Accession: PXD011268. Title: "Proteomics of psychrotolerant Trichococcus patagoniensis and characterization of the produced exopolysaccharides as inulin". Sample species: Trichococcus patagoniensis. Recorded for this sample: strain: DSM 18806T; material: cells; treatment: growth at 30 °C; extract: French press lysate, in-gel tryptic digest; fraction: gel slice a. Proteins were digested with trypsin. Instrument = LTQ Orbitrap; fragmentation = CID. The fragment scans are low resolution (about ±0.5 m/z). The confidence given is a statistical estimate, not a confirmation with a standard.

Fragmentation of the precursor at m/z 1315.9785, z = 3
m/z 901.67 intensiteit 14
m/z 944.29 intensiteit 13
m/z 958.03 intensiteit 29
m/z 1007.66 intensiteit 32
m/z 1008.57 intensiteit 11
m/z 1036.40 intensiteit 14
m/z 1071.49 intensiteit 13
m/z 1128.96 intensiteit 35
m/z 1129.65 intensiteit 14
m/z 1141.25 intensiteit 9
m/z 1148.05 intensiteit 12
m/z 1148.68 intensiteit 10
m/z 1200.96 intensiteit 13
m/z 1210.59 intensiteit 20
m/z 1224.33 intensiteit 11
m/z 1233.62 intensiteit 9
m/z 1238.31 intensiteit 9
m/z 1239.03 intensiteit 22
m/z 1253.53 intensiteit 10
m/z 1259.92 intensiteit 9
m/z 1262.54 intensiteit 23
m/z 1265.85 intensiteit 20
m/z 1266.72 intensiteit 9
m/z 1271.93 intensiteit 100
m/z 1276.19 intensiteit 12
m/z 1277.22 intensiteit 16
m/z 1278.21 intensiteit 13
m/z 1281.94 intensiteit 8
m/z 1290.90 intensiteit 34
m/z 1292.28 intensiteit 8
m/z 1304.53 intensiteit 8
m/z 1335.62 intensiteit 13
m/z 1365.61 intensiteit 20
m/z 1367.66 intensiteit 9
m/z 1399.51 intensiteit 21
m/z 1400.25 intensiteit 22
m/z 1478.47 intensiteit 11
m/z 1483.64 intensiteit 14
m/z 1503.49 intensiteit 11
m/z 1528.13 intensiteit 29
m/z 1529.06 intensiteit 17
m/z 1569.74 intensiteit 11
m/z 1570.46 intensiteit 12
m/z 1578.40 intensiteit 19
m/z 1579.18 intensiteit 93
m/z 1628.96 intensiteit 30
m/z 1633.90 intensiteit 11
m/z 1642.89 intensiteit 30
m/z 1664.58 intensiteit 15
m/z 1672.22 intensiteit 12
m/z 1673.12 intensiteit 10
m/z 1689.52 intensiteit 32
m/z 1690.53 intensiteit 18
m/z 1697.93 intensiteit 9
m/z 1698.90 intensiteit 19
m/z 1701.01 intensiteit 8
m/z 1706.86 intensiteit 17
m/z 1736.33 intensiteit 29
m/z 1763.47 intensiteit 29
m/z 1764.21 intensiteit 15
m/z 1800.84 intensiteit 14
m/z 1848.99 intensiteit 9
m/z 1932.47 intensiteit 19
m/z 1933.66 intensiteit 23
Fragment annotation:
1689.52	y15
1932.47	y18 +GAD
1141.25	y21 2+ +HLV
1290.90	y24 2+ +LGE
1579.18	y29 2+
1642.89	y30 2+ +K
1706.86	y31 2+ +Q
1763.47	y32 2+ +L
1365.61	b12
1478.47	b13 +L
1664.58	b15 +GE
1007.66	b18 2+ +HLV
1036.40	b19 2+ +G
1071.49	b20 2+ +A
1128.96	b21 2+ +D
1210.59	b22 2+ +Y
1335.62	b24 2+ +SY
1528.13	b27 2+ +KWA
1628.96	b29 2+ +SN
1672.22	b30 2+ +S
1701.01	b31 2+ +G
1736.33	b32 2+ +A
1271.93	b35 3+ +QNV
944.29	y10-H2O
1281.94	y24-H2O 2+
1483.64	b26-H2O 2+
958.03	b17 2+ or y18-H2O 2+
1399.51	b25 2+ or y26 2+
1690.53	y15 isotope
1933.66	y18 isotope
Possible identities:
1) SYAVLQKPYVTDLGEHLVGADYSYKWASNSGAQNVD, 0.99
Precursor mass error: +7.1 ppm | Taxon: Trichococcus patagoniensis | Precursor neutral mass: 3944.914 Da